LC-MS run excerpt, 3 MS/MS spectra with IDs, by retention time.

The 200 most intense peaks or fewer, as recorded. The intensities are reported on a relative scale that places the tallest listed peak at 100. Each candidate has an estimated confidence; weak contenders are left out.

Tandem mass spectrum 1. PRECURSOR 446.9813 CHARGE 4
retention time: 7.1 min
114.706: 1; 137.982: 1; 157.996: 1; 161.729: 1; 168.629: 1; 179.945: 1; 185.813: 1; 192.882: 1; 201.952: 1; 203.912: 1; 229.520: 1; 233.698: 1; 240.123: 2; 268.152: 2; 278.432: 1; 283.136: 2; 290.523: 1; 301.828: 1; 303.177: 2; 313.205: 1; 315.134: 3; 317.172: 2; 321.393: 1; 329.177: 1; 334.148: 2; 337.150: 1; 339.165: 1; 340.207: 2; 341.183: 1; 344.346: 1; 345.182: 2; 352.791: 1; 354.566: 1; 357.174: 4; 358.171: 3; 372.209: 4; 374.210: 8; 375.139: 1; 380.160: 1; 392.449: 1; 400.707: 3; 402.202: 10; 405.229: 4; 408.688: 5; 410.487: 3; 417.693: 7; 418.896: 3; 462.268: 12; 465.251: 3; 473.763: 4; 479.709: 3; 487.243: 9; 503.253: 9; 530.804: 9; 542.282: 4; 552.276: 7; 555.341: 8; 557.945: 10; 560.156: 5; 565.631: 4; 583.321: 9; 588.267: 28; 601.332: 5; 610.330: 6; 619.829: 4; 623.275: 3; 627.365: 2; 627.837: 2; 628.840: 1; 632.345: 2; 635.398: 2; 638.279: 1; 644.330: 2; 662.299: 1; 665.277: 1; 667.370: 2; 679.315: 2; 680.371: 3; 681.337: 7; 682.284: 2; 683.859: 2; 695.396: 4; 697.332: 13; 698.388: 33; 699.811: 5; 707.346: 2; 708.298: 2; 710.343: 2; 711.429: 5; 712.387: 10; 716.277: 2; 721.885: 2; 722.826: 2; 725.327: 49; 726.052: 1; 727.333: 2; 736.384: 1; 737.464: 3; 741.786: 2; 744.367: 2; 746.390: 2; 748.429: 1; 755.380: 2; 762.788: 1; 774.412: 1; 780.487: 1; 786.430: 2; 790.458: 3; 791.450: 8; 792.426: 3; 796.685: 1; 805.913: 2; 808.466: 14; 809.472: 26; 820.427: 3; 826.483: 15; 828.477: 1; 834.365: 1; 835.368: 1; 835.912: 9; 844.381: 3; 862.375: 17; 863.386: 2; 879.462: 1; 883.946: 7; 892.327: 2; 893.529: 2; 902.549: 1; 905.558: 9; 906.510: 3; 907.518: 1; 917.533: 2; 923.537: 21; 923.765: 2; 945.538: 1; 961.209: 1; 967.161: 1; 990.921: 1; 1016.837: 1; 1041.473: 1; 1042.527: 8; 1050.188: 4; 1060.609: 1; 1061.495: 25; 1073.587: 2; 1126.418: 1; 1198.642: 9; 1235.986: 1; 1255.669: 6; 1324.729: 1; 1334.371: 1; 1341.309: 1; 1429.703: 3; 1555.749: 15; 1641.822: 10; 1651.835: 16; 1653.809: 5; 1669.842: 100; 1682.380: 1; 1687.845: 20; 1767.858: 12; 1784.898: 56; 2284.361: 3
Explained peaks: y6+ at 698.388 | y7+ +K at 826.483 | y8+ +P at 923.537 | y8++ at 462.268 | y9+ +H at 1060.609 | y9++ at 530.804 | y11++ +GH at 627.837 | y11+++ at 418.896 | b3+ +RTS at 345.182 | b4+ +G at 402.202 | b6+ +EG at 588.267 | b7+ +H at 725.327 | b8+ +H at 862.375 | b15+ at 1669.842 | y4-H2O+ at 465.251 | y6-H2O+ at 680.371 | y6-NH3++ at 341.183 | y7-H2O+ at 808.466 | y7-NH3+ at 809.472 | y7-NH3++ at 405.229 | y8-NH3+ at 906.510 | y12-NH3++ at 683.859 | y14-H2O++ at 755.380 | y15-H2O++ at 805.913 | b7-NH3+ at 708.298 | b8-H2O+ at 844.381 | b15-H2O+ at 1651.835 | a4+ at 374.210 | a7+ at 697.332 | p+ at 1784.898 | b8+ isotope at 863.386 | y8-NH3+ isotope at 907.518
Candidate: RTSGEGHHPKSKRPNP
Match confidence: 99%
Modified residues: none
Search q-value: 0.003
Neutral mass: 1783.896 Da

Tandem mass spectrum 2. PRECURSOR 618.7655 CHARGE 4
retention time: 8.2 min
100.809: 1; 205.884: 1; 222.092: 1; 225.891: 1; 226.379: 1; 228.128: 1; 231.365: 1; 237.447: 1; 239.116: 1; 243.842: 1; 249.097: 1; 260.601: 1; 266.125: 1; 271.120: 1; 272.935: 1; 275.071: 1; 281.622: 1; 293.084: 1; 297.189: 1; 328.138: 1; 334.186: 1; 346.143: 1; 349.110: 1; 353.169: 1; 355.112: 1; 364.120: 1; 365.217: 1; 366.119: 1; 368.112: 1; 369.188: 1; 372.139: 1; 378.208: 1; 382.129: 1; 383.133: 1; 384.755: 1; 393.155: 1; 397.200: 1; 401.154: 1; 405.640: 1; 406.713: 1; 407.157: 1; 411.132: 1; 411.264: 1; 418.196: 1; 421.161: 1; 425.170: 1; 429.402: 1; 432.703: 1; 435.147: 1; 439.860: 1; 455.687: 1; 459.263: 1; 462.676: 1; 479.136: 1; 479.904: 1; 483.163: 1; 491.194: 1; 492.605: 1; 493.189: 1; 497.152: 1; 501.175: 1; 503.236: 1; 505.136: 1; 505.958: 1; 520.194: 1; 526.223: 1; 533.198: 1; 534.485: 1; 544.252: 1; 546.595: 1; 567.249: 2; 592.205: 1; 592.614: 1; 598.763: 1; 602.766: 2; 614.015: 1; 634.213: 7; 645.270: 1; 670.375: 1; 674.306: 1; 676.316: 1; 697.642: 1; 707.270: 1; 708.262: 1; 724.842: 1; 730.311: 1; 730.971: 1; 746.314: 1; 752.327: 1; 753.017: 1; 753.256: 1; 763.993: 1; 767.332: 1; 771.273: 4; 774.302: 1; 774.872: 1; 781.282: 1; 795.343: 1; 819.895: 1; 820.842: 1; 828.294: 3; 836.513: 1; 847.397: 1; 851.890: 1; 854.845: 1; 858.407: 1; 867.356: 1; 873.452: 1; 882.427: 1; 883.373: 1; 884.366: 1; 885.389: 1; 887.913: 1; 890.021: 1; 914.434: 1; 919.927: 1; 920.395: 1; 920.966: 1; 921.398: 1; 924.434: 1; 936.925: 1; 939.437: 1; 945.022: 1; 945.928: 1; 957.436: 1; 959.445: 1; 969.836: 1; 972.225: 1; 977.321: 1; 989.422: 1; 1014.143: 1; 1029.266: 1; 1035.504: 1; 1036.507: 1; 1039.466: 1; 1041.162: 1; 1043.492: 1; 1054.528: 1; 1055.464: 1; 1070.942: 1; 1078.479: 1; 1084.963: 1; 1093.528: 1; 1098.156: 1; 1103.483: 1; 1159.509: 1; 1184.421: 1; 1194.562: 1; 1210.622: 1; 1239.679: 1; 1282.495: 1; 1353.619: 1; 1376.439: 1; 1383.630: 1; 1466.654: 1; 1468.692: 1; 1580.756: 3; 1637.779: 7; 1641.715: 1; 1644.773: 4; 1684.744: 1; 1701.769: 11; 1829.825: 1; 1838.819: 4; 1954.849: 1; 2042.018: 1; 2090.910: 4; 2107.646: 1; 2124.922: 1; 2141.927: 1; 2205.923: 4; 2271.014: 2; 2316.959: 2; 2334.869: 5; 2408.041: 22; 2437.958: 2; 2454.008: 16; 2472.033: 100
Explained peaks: y6+ at 746.314 | y7+ +H at 883.373 | y8+ +R at 1039.466 | y13+ at 1644.773 | y14+ +G at 1701.769 | y15+ +H at 1838.819 | y15++ at 919.927 | y17+ +HD at 2090.910 | y17+++ at 697.642 | y18+ +D at 2205.923 | y18++ at 1103.483 | b3+ +HED at 382.129 | b5+ +HD at 634.213 | b6+ +H at 771.273 | b7+ +G at 828.294 | b10++ +PEE at 592.205 | b13++ +LHR at 795.343 | y4-H2O+ at 435.147 | y9-NH3+ at 1159.509 | y13-CH4SO+ at 1580.756 | y14-CH4SO+ at 1637.779 | y14-NH3+ at 1684.744 | y15-CH4SO++ at 887.913 | y18-CH4SO+ at 2141.927 | y19-H2O+ at 2316.959 | b3-H2O+ at 364.120 | b4-H2O+ at 501.175 | b6-H2O+ at 753.256 | b7-H2O++ at 405.640 | b14-H2O++ at 854.845 | a2+ at 239.116 | p-CH4SO++++ at 602.766 | p+ at 2472.033 | internal-DHD at 368.112 | internal-DHGP at 407.157 | internal-EDHD at 497.152 | b3+ isotope at 383.133
Candidate: HEDHDHGPEELHRHHRGM(+15.99)TE
Match confidence: 90%
Modified residues: oxidation on M18
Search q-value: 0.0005
Neutral mass: 2471.033 Da

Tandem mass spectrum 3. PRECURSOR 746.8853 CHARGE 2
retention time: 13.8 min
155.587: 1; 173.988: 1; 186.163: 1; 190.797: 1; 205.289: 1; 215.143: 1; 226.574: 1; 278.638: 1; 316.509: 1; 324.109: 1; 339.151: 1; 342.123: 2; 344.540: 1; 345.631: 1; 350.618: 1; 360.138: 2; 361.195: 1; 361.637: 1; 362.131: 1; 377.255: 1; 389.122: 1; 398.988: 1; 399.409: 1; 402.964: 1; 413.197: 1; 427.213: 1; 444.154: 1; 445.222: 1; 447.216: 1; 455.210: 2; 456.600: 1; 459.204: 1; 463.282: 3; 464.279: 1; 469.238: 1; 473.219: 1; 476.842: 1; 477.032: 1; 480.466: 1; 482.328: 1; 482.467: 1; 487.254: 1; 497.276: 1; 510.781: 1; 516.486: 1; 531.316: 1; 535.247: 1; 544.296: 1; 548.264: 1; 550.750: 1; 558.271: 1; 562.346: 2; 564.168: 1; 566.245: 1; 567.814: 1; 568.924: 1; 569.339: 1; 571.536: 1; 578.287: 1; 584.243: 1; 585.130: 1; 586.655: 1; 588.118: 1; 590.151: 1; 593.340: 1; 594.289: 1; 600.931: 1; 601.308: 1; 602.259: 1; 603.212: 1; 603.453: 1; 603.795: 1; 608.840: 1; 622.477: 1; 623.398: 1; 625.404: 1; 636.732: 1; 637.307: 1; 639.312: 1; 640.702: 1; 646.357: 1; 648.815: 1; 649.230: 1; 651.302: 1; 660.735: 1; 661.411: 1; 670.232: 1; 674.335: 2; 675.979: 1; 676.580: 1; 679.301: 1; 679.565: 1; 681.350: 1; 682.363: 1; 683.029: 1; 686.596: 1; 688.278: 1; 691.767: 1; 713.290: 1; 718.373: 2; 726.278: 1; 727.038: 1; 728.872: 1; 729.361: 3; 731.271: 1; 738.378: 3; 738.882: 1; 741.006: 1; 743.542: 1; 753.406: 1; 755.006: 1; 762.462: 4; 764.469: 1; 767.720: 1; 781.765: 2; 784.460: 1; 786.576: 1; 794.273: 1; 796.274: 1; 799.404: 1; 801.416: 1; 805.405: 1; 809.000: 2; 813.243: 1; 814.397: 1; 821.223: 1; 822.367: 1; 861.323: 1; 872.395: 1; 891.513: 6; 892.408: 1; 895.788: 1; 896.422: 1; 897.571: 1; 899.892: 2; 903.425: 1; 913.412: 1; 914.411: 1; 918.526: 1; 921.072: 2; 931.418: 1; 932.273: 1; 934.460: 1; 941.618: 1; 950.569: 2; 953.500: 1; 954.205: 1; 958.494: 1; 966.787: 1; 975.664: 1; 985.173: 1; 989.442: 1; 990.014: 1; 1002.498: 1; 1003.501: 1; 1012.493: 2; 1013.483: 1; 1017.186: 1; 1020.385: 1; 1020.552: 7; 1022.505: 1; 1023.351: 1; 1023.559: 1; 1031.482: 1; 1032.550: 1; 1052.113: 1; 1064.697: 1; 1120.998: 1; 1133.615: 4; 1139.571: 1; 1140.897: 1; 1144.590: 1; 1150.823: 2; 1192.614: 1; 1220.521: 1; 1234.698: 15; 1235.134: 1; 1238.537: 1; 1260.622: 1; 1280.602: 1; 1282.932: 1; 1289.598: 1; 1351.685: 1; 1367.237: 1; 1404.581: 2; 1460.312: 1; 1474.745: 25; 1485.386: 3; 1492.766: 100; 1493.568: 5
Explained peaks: y4+ at 463.282 | y5+ +V at 562.346 | y6+ +V at 661.411 | y7+ +T at 762.462 | y8+ +E at 891.513 | y9+ +E at 1020.552 | y9++ at 510.781 | y10+ +L at 1133.615 | y11+ +T at 1234.698 | y12++ +E at 682.363 | b3+ +EET at 360.138 | b4+ +L at 473.219 | b5+ +E at 602.259 | b8+ +ETV at 931.418 | y11-H2O++ at 608.840 | b3-H2O+ at 342.123 | b4-H2O+ at 455.210 | b5-H2O+ at 584.243 | b6-H2O+ at 713.290 | b8-H2O+ at 913.412 | b9-H2O+ at 1012.493 | a4+ at 445.222 | a8+ at 903.425 | p-NH3++ at 738.378 | p+ at 1492.766 | internal-EETV at 459.204 | y4+ isotope at 464.279 | p-NH3++ isotope at 738.882 | b9-H2O+ isotope at 1013.483
Candidate: EETLEETVVSTKK
Match confidence: 99%
Modified residues: none
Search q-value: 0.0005
Neutral mass: 1491.756 Da

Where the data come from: The sample material stems from Rattus norvegicus. Recorded for this sample: material: striatal slice releasate; extract: C18 microbead capture. Measurement was carried out with no protease digestion. These spectra were measured on timsTOF Pro 2.